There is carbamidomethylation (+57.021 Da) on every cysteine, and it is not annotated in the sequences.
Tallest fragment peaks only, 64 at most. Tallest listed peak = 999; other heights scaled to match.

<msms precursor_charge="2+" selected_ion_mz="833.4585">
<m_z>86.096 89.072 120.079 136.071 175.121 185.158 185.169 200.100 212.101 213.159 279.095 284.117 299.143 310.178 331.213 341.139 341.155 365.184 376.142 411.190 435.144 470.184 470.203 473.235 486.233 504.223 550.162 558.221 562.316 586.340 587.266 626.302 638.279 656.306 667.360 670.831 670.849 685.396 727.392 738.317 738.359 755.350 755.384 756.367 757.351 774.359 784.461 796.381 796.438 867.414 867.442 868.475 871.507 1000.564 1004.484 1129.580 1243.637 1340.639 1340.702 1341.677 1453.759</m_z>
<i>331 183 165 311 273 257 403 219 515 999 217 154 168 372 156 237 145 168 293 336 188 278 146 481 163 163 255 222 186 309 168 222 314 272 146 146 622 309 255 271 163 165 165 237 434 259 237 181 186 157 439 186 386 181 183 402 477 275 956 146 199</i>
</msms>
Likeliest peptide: IVIPNEESVVIYYK (confident, 99%)
Modified residues: none
Precursor mass error: -0.0 ppm
Share of listed intensity explained: 30%
Bonds covered: 9 of 13
Source protein: Exosome RNA helicase MTR4 (MTREX, P42285)
Stretches of unproven order: I1-V2, V10-I11, Y13-K14
Peak assignments: imm. L/I (86.096), b2 (213.159), y2 (310.178), y3 (473.235), y11++ (670.849), y5 (685.396), y12++ (727.392), y6 (784.461), y7 (871.507), y9 (1129.580), y10 (1243.637), y12 (1453.759)

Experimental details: Sampled organism(s): Homo sapiens. Sample conditions: material: induced pluripotent stem cells; strain: 32R1-P32. The proteins underwent trypsin digestion. Instrument of acquisition: TripleTOF 5600.